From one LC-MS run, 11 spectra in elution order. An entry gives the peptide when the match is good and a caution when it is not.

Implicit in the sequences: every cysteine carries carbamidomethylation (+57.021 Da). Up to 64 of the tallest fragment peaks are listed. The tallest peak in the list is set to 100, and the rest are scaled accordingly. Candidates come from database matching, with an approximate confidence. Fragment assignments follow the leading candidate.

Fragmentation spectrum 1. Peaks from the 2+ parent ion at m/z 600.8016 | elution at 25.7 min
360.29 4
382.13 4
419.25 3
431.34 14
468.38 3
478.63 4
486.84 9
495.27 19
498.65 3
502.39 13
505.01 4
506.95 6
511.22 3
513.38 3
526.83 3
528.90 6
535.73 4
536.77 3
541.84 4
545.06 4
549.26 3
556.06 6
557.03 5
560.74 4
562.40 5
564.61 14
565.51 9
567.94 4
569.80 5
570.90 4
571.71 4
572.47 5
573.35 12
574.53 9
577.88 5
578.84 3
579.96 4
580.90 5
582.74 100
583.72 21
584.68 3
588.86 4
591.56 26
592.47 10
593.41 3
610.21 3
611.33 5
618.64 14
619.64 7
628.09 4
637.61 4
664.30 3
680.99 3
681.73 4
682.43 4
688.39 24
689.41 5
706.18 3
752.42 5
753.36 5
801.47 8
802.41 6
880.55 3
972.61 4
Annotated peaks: 360.29 = y3 +NAR, 431.34 = y4 +A, 502.39 = y5 +A, 573.35 = y6 +A, 688.39 = y7 +D, 801.47 = y8 +L, 972.61 = y10 +GN, 486.84 = y10++, 513.38 = b5, 382.13 = b4-H2O, 495.27 = b5-H2O, 611.33 = b6-NH3, 682.43 = b7-NH3, 752.42 = b8-H2O, 689.41 = y7 13C
Peptide candidates:
* EVGNLDAAANAR (confidence 0.99)
Chemical formula: C48H81N17O19
Calculated mass: 1199.5895 Da
Share of listed intensity explained: 26%
Cleavages seen: 7 of 11
Protein's organism: Acanthamoeba castellanii
Residues the ladder does not order: E1-V2, G3-N4, N10-R12

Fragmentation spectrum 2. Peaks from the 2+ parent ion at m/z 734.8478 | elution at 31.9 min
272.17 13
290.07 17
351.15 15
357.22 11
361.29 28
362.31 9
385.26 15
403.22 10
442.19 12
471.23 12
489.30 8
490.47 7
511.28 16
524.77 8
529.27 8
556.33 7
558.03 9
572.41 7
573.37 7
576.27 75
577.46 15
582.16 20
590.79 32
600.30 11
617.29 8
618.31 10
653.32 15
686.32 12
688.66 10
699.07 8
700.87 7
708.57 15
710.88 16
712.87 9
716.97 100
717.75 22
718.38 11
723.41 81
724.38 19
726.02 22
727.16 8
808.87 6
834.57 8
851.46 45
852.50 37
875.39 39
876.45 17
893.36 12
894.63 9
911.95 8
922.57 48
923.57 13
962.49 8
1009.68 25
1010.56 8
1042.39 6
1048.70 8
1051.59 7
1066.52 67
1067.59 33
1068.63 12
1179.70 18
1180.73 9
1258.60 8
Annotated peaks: 361.29 = y3 +SVR, 489.30 = y4 +Q, 576.27 = y5 +S, 723.41 = y6 +F, 851.46 = y7 +Q, 922.57 = y8 +A, 1009.68 = y9 +S, 1066.52 = y10 +G, 1179.70 = y11 +I, 590.79 = y11++, 290.07 = b2 +EC, 403.22 = b3 +I, 618.31 = b6 +GSA, 893.36 = b8 +QF, 471.23 = y4-H2O, 834.57 = y7-NH3, 272.17 = b2-H2O, 385.26 = b3-H2O, 442.19 = b4-H2O, 529.27 = b5-H2O, 600.30 = b6-H2O, 875.39 = b8-H2O, 962.49 = b9-H2O, 718.38 = a7, 726.02 = p-H2O++, 362.31 = y3 13C, 577.46 = y5 13C, 724.38 = y6 13C, 876.45 = b8-H2O 13C, 923.57 = y8 13C, 1010.56 = y9 13C, 1067.59 = y10 13C, 1180.73 = y11 13C
Peptide candidates:
* ECIGSAQFSQSVR (confidence 0.99)
Chemical formula: C60H97N19O22S
Calculated mass: 1467.6776 Da
Share of listed intensity explained: 63%
Cleavages seen: 9 of 12
Protein's organism: Acanthamoeba castellanii
Residues the ladder does not order: E1-C2, S11-R13

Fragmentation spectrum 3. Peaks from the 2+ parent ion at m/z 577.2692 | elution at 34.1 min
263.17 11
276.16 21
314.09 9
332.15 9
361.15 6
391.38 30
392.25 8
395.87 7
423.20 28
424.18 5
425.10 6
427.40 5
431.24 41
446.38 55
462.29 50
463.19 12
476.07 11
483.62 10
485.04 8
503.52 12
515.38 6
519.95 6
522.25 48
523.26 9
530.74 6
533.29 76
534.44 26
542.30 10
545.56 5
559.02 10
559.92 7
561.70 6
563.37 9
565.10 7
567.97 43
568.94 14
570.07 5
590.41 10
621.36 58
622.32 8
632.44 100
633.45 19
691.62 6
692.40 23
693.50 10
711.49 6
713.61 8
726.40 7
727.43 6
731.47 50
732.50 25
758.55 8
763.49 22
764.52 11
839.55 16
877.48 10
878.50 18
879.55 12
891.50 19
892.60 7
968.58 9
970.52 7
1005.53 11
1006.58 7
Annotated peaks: 276.16 = y2 +TR, 391.38 = y3 +D, 462.29 = y4 +A, 533.29 = y5 +A, 632.44 = y6 +V, 731.47 = y7 +V, 891.50 = y8 +C, 446.38 = y8++, 519.95 = y9++ +F, 263.17 = b2 +DF, 423.20 = b3 +C, 522.25 = b4 +V, 621.36 = b5 +V, 692.40 = b6 +A, 763.49 = b7 +A, 878.50 = b8 +D, 515.38 = y5-H2O, 567.97 = p-H2O++, 392.25 = y3 13C, 424.18 = b3 13C, 463.19 = y4 13C, 523.26 = b4 13C, 534.44 = y5 13C, 622.32 = b5 13C, 633.45 = y6 13C, 693.50 = b6 13C, 732.50 = y7 13C, 764.52 = b7 13C, 879.55 = b8 13C, 892.60 = y8 13C
Peptide candidates:
* DFCVVAADTR (confidence 0.99)
Chemical formula: C48H76N14O17S
Calculated mass: 1152.5234 Da
Share of listed intensity explained: 72%
Cleavages seen: 8 of 9
Protein's organism: Acanthamoeba castellanii
Residues the ladder does not order: T9-R10

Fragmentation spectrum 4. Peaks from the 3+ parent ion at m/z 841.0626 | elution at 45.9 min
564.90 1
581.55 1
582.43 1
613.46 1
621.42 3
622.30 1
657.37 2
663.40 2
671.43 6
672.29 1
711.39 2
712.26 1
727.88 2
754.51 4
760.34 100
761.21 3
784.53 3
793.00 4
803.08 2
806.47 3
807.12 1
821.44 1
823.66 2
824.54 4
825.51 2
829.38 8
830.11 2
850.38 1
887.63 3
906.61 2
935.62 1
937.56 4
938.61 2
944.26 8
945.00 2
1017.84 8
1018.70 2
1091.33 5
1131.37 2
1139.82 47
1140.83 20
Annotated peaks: 824.54 = y7, 937.56 = y8 +I, 829.38 = y14++, 944.26 = y16++ +ND, 1091.33 = y18++ +FF, 727.88 = y18+++, 1139.82 = y19++ +P, 760.34 = y19+++, 793.00 = b13++, 806.47 = y7-H2O, 825.51 = y7 13C, 938.61 = y8 13C
Peptide candidates:
* NEPFFNDNQQHNVIIEYSQGK (confidence 0.90)
Chemical formula: C111H161N31O37
Calculated mass: 2520.1670 Da
Share of listed intensity explained: 70%
Cleavages seen: 6 of 20
Protein's organism: Acanthamoeba castellanii
Residues the ladder does not order: N1-E2, N6-D7, N8-V13, I15-K21

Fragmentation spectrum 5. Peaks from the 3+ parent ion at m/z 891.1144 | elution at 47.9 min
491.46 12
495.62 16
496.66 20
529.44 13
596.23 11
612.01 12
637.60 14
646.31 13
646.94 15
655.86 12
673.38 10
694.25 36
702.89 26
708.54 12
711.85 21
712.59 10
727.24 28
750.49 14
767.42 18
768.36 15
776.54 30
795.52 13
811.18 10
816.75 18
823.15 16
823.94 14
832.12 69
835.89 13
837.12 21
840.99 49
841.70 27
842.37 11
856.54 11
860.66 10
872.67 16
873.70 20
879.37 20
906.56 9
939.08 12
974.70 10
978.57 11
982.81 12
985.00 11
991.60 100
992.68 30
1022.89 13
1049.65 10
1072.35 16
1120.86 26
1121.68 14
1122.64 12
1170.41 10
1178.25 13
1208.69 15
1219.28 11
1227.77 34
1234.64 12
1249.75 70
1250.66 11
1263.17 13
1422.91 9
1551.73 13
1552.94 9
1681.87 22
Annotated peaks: 708.54 = y6, 795.52 = y7 +S, 991.60 = y9 +PV, 496.66 = y9++, 1120.86 = y10 +E, 1249.75 = y11 +E, 1208.69 = b10, 1422.91 = b12 +TI, 711.85 = b12++, 1551.73 = b13 +E, 776.54 = b13++, 840.99 = b14++ +E, 939.08 = b16++ +PV, 982.81 = b17++ +S, 1178.25 = b20++ +VEY, 1227.77 = b21++ +V, 1263.17 = b22++ +A, 767.42 = b13-H2O++, 832.12 = b14-H2O++ or y15++, 992.68 = y9 13C, 1121.68 = y10 13C, 1250.66 = y11 13C
Peptide candidates:
* ARLECQSYSLTIEEPVSVEYVAK (confidence 0.90)
Chemical formula: C117H187N29O40S
Calculated mass: 2670.3211 Da
Share of listed intensity explained: 49%
Cleavages seen: 9 of 22
Protein's organism: Acanthamoeba castellanii
Residues the ladder does not order: A1-L10, T11-I12, P15-V16, V18-Y20

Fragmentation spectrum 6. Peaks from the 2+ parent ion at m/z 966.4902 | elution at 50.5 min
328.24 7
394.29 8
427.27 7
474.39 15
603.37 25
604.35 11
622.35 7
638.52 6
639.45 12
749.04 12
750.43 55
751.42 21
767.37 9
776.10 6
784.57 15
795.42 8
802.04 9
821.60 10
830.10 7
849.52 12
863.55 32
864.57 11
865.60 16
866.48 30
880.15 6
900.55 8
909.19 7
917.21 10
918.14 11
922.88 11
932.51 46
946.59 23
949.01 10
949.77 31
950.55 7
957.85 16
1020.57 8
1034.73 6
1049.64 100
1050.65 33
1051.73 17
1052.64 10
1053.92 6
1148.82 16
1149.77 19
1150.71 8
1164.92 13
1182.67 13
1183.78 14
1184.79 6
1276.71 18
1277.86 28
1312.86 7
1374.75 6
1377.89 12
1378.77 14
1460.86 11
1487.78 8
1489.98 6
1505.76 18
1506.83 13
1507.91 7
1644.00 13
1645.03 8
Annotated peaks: 474.39 = y4, 603.37 = y5 +E, 750.43 = y6 +F, 863.55 = y7 +L, 1049.64 = y8 +W, 1148.82 = y9 +V, 1276.71 = y10 +Q, 1377.89 = y11 +T, 1505.76 = y12 +Q, 917.21 = y15++ +NNV, 328.24 = b3 +VNN, 427.27 = b4 +V, 784.57 = b7 +QTQ, 1182.67 = b10 +VWL, 1644.00 = b14, 1487.78 = y12-H2O, 638.52 = b6-H2O, 639.45 = b6-NH3, 767.37 = b7-NH3, 865.60 = b8-H2O, 866.48 = b8-NH3, 1312.86 = b11-NH3, 957.85 = p-H2O++, 604.35 = y5 13C, 751.42 = y6 13C, 864.57 = y7 13C, 1050.65 = y8 13C, 1506.83 = y12 13C, 1645.03 = b14 13C
Peptide candidates:
* VNNVQTQVWLFENANR (confidence 0.99)
Chemical formula: C85H130N26O26
Calculated mass: 1930.9650 Da
Share of listed intensity explained: 57%
Cleavages seen: 12 of 15
Protein's organism: Acanthamoeba castellanii
Residues the ladder does not order: N13-A14, N15-R16

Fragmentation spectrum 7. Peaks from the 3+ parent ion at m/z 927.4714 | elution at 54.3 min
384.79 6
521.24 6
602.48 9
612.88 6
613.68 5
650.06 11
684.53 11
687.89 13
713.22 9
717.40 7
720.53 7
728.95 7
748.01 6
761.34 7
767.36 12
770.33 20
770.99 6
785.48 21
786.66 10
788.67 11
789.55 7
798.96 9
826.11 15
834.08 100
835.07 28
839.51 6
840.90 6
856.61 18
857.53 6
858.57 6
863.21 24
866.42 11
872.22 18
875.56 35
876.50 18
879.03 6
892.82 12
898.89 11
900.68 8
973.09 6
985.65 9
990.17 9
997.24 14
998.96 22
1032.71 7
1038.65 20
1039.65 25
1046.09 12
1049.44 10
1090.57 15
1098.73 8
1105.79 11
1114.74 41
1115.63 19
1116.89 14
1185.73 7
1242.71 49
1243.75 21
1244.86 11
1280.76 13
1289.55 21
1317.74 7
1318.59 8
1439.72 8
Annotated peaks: 602.48 = y6, 717.40 = y7 +D, 875.56 = y9 +SA, 1038.65 = y10 +Y, 1185.73 = y11 +F, 1242.71 = y12 +G, 834.08 = y17++, 898.89 = y18++ +E, 998.96 = y20++ +AE, 1049.44 = y21++ +T, 1105.79 = y22++ +L, 684.53 = b6, 856.61 = b8 +TA, 985.65 = b9 +E, 1114.74 = b10 +E, 1439.72 = b14, 720.53 = b14++, 770.33 = b15++ +V, 872.22 = b17++ +GF, 997.24 = b19++ +YS, 1032.71 = b20++ +A, 1289.55 = b25++, 748.01 = y15-H2O++, 839.51 = b8-NH3, 863.21 = b17-H2O++, 785.48 = y16++ or b7, 876.50 = y9 13C, 1115.63 = b10 13C, 1243.75 = y12 13C
Peptide candidates:
* KESLLLTAEEPGGNVGFYSADGDLLGK (confidence 0.99)
Chemical formula: C123H194N30O43
Calculated mass: 2779.3916 Da
Share of listed intensity explained: 62%
Cleavages seen: 15 of 26
Protein's organism: Acanthamoeba castellanii
Residues the ladder does not order: K1-L5, P11-N14, G22-L25, G26-K27

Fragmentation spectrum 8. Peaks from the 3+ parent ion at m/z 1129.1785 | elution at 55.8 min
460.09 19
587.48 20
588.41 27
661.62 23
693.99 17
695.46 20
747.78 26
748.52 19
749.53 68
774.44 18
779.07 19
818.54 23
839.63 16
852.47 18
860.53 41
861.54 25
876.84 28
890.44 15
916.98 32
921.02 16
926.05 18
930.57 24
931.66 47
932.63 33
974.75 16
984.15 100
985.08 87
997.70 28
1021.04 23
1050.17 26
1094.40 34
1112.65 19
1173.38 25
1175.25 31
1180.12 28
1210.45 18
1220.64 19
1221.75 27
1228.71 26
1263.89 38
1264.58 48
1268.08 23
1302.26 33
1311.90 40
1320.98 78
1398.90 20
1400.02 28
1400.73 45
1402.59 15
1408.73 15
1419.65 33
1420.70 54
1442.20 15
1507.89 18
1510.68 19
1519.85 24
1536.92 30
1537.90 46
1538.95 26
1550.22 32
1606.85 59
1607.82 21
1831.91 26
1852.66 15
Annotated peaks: 587.48 = y5, 860.53 = y7 +IC, 931.66 = y8 +A, 1320.98 = y11 +CTQ, 1536.92 = y13 +ES, 818.54 = y14++ +V, 984.15 = y17++ +PM(ox)S, 588.41 = b10++, 1419.65 = b12 +DE, 1263.89 = b22++, 1400.02 = b24++ +IC, 1519.85 = y13-NH3, 1402.59 = b12-NH3, 1831.91 = b16-H2O, 861.54 = y7 13C, 932.63 = y8 13C
Peptide candidates:
* VEAQNHTFTFDEPM(ox)SVESCTQAICDLALR (confidence 0.90)
Chemical formula: C142H221N39O51S3
Calculated mass: 3384.5061 Da
Share of listed intensity explained: 31%
Cleavages seen: 8 of 28
Protein's organism: Acanthamoeba castellanii
Residues the ladder does not order: V1-F10, D11-E12, P13-S15, E17-S18, C19-Q21, I23-C24, D25-R29

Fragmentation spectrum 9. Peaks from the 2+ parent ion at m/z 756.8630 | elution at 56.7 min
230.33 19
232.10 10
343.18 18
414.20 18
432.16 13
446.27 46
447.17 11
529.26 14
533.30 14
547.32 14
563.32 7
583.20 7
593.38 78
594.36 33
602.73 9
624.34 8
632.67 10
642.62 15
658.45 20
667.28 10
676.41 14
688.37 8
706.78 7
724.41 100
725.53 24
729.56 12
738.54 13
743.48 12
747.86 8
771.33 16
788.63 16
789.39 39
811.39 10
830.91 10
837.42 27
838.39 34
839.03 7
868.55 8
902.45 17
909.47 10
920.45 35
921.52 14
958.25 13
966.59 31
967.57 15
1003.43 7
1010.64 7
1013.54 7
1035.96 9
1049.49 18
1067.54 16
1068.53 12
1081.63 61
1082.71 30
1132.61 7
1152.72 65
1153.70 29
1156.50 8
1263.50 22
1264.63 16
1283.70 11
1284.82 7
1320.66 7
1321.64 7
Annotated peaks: 232.10 = y2 +GR, 446.27 = y4 +TL, 593.38 = y5 +F, 724.41 = y6 +M, 837.42 = y7 +I, 966.59 = y8 +E, 1081.63 = y9 +D, 1152.72 = y10 +A, 1283.70 = y11 +M, 642.62 = y11++, 432.16 = b5, 547.32 = b6 +D, 676.41 = b7 +E, 789.39 = b8 +I, 920.45 = b9 +M, 1067.54 = b10 +F, 343.18 = b4-H2O, 414.20 = b5-H2O, 529.26 = b6-H2O, 771.33 = b8-H2O, 902.45 = b9-H2O, 1049.49 = b10-H2O, 1320.66 = b13-H2O, 1321.64 = b13-NH3, 747.86 = p-H2O++, 447.17 = y4 13C, 594.36 = y5 13C, 725.53 = y6 13C, 921.52 = b9 13C, 967.57 = y8 13C, 1068.53 = b10 13C, 1082.71 = y9 13C, 1153.70 = y10 13C, 1284.82 = y11 13C
Peptide candidates:
* TGAMADEIMFTLGR (confidence 0.99)
Chemical formula: C64H105N17O21S2
Calculated mass: 1511.7112 Da
Share of listed intensity explained: 72%
Cleavages seen: 9 of 13
Protein's organism: Acanthamoeba castellanii
Residues the ladder does not order: T1-A3, T11-L12, G13-R14

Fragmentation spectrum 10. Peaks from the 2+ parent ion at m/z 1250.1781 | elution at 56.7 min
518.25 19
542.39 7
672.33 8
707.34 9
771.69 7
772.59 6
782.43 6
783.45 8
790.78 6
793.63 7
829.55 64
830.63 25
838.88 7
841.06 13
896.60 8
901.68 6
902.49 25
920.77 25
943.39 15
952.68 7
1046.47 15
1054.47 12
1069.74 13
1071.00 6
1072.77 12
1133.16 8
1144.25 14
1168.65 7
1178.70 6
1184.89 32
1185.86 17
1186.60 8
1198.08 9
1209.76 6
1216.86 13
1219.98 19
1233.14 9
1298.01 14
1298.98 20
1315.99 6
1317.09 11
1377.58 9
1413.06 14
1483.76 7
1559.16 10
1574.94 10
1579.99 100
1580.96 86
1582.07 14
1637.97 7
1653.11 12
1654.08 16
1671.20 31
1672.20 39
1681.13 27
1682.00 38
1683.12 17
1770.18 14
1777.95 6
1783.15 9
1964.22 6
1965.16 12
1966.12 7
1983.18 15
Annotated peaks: 518.25 = y5, 829.55 = y8 +PTI, 1071.00 = y10 +QL, 1184.89 = y11 +N, 1298.01 = y12 +I, 1579.99 = y15 +PAN, 790.78 = y15++, 1681.13 = y16 +T, 841.06 = y16++, 1069.74 = y20++, 920.77 = b8, 1315.99 = b12, 1671.20 = b15 +NQL, 952.68 = y18-H2O++, 902.49 = b8-H2O, 1298.98 = b12-NH3, 1653.11 = b15-H2O, 1654.08 = b15-NH3, 1964.22 = b18-H2O, 1965.16 = b18-NH3, 830.63 = y8 13C, 1580.96 = y15 13C, 1672.20 = b15 13C, 1966.12 = b18-NH3 13C
Peptide candidates:
* TIFDTQITPANINQLPTINVSAK (confidence 0.90)
Chemical formula: C111H183N29O36
Calculated mass: 2498.3381 Da
Share of listed intensity explained: 59%
Cleavages seen: 8 of 22
Protein's organism: Acanthamoeba castellanii
Residues the ladder does not order: T1-F3, D4-I7, P9-N11, Q14-L15, P16-I18, N19-K23

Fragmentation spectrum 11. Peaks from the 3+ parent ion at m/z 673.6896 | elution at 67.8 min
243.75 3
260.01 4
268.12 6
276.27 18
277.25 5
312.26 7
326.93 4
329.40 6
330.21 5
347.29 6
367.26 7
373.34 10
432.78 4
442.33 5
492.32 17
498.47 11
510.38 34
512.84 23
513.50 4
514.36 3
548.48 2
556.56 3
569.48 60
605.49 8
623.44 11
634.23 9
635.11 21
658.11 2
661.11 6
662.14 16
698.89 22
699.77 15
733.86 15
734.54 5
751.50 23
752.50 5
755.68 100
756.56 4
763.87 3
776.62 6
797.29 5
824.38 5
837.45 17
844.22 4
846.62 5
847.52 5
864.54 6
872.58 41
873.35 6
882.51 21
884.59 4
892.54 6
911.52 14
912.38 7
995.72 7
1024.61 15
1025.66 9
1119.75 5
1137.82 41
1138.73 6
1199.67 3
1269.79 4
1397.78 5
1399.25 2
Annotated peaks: 276.27 = y2 +TR, 347.29 = y3 +A, 510.38 = y4 +Y, 623.44 = y5 +L, 751.50 = y6 +Q, 882.51 = y7 +M, 995.72 = y8 +I, 498.47 = y8++, 733.86 = y12++, 312.26 = b3 +TPI, 911.52 = b8, 1024.61 = b9 +L, 512.84 = b9++, 1137.82 = b10 +I, 569.48 = b10++, 635.11 = b11++ +M, 698.89 = b12++ +Q, 755.68 = b13++ +L, 872.58 = b15++ +YA, 492.32 = y4-H2O, 605.49 = y5-H2O, 734.54 = y6-NH3, 864.54 = y7-H2O, 1119.75 = b10-H2O, 752.50 = y6 13C, 912.38 = b8 13C, 1025.66 = b9 13C, 1138.73 = b10 13C
Peptide candidates:
* TPINQLDELIMQLYATR (confidence 0.50)
* TPINQLDELLMQLYATR (confidence 0.50)

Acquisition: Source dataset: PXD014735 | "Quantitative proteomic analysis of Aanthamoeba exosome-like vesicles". The sample is from Acanthamoeba castellanii. EVs isolated from cell-free PYG culture medium by centrifugation and exosome isolation reagent; 10 µg protein reduced, alkylated, trypsin digested in solution, desalted; nanoLC-LTQ-Orbitrap, CID, label-free. Sample conditions: strain: ATCC 30010; material: extracellular vesicles from culture supernatant; medium: PYG medium (proteose peptone yeast extract glucose); extract: exosome-like vesicle protein, trypsin digest, desalted. Digestion of the proteins employed trypsin. The instrument in this experiment was LTQ Orbitrap; ions were fragmented by CID. Fragment m/z values are accurate only to about 0.5.